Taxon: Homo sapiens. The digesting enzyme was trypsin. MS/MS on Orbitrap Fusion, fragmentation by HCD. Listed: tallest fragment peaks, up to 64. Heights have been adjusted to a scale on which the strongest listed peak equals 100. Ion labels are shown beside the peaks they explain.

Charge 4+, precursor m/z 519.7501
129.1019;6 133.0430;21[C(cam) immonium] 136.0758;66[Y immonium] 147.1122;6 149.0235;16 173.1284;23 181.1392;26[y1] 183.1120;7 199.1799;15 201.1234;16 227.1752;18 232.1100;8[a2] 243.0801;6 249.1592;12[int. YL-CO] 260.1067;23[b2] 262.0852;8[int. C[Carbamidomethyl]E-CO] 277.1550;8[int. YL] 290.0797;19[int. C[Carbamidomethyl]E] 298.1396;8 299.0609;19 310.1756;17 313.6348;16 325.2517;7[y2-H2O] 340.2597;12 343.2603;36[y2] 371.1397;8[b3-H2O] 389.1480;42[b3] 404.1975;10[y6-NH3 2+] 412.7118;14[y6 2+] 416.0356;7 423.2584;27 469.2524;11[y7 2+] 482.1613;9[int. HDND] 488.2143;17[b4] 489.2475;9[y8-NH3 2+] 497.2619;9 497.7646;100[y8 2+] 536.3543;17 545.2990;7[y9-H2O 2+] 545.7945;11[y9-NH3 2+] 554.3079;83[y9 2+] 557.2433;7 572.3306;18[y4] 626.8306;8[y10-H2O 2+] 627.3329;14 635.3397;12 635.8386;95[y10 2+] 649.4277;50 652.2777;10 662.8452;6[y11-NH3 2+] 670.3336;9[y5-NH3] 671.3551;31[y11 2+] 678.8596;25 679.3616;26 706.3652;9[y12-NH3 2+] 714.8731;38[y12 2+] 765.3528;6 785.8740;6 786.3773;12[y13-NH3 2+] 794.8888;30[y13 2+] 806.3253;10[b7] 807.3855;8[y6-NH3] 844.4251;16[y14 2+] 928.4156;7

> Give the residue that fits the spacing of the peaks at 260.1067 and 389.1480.
The gap equals 129.0413 and corresponds to glutamate (E), which has a residue mass of 129.0426.

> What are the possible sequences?
VC[Carbamidomethyl]EVC[Carbamidomethyl]SAYLGLHDNDR[Label:13C(6)]R[Label:13C(6)] (almost certain)

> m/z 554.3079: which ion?
The peak at m/z 554.3079 is assigned to y9 2+, which represents the last 9 residues (LGLHDNDRR), charge 2+.